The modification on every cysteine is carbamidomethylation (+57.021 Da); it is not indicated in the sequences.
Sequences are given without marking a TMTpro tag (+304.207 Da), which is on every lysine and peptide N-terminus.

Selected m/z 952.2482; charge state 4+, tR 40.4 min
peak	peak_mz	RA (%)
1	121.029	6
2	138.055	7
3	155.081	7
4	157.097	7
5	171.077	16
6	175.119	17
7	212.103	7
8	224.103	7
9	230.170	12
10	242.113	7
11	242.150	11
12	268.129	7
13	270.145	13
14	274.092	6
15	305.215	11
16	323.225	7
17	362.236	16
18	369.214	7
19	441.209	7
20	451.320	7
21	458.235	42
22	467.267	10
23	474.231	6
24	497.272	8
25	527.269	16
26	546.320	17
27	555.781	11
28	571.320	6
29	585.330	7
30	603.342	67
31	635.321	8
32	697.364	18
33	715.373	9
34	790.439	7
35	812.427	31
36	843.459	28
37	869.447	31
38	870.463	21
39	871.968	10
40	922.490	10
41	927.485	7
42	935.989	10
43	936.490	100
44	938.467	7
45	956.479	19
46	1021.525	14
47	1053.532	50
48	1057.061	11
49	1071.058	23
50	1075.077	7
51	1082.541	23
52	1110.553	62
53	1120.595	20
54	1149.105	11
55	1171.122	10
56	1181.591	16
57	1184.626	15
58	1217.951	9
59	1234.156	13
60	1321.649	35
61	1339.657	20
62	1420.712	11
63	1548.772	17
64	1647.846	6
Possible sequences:
- GPSGPP(ox)GPDGNKGEP(ox)GVVGAVGTAGPSGPSGLPGER (0.70)
Measured neutral mass: 3804.964 Da
Peak assignments: 155.081 (internal GP), 157.097 (internal GV), 171.077 (internal P(ox)G), 175.119 (y1), 224.103 (internal PSG-H2O), 242.113 (internal PSG), 268.129 (internal GPP(ox)), 270.145 (internal P(ox)GV), 305.215 (intact tag), 362.236 (b1), 369.214 (internal P(ox)GVV), 441.209 (y4-NH3), 458.235 (y4), 497.272 (internal P(ox)GVVGA), 527.269 (y11²⁺), 546.320 (b3), 555.781 (y12²⁺), 571.320 (y5), 585.330 (b4-H2O), 603.342 (b4), 697.364 (y7-H2O), 715.373 (y7), 812.427 (y8), 843.459 (b12²⁺), 869.447 (y9), 870.463 (b7), 871.968 (b13²⁺), 927.485 (b14-H2O²⁺), 936.490 (b14²⁺), 938.467 (y10-H2O), 956.479 (y10), 1021.525 (b16²⁺), 1053.532 (y11), 1071.058 (b17²⁺), 1082.541 (b9), 1110.553 (y12), 1120.595 (b18²⁺), 1149.105 (b19²⁺), 1181.591 (y13), 1184.626 (b20²⁺), 1234.156 (b21²⁺), 1321.649 (y15-H2O), 1339.657 (y15), 1420.712 (y16-H2O), 1548.772 (y18-H2O), 1647.846 (y19-H2O)

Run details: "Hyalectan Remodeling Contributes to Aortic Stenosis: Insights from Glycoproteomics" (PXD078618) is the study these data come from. Origin (species): Homo sapiens. Conditions of this sample: material: aortic valve leaflet; extract: guanidine HCl extract, glycopeptide enriched (HILIC-Z); multiplexed groups: control valve, noncalcified and calcified regions of diseased valve, pooled reference. Enzyme: trypsin. Setup: Orbitrap Ascend, HCD.